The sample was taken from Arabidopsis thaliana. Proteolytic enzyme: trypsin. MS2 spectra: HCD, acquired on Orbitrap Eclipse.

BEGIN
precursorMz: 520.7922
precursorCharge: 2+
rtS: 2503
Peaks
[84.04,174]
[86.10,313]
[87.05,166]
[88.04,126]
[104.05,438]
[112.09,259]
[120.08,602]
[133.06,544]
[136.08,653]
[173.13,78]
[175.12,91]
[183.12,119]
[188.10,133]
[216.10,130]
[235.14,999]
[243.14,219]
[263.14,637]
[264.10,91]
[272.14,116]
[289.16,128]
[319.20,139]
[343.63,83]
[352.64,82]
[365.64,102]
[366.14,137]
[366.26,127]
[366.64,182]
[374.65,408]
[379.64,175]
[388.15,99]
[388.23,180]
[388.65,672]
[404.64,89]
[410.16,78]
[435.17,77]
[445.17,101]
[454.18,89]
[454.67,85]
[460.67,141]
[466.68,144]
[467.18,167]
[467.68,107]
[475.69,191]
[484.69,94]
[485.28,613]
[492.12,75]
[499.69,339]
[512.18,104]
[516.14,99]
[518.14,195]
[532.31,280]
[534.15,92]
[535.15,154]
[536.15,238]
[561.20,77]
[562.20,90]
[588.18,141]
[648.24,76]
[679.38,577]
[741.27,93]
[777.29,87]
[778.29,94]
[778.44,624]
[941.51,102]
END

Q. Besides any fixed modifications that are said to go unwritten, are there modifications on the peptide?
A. No reportable modification.

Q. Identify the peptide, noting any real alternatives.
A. VYVFGGVTAK
Assignment confidence: secure

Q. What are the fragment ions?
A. y3 +TAK = 319.20 | y6 +GGV = 532.31 | y7 +F = 679.38 | y8 +V = 778.44 | y9 +Y = 941.51 | b2 +VY = 263.14 | a2 = 235.14 | imm F = 120.08 | imm Y = 136.08

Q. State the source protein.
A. Thiohydroximate-O-sulfate sulfur/sulfate-lyase (nitrile-forming) NSP5 (NSP5, Q93XW5), residues 135 to 144; the same sequence is also encoded elsewhere (other genes: 3).